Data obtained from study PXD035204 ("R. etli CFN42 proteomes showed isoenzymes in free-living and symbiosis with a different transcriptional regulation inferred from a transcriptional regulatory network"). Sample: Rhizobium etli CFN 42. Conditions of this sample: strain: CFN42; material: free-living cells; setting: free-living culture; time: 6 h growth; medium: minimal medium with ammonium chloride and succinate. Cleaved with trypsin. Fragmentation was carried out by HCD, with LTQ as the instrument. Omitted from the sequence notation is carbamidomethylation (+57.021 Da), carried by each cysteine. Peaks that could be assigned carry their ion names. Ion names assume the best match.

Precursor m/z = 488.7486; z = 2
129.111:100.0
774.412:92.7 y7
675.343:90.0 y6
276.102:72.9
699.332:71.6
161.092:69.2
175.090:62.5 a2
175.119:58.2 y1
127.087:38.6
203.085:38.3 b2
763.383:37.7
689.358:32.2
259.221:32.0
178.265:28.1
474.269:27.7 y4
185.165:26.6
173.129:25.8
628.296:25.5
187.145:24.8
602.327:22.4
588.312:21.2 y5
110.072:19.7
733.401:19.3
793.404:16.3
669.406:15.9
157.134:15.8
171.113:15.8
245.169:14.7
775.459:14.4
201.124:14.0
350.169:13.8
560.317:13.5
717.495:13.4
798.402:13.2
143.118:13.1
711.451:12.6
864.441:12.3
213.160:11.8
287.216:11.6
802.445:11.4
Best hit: AMVSNALDR (99%)
PTMs: none | Molecular formula: C39H69N13O14S | Calculated monoisotopic mass: 975.4808 Da | Mass error: +1.9 ppm | Matched intensity: 31% | Bonds covered: 5 of 8 | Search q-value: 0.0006 | Taxon: Rhizobium etli | Observed mass: 975.483 Da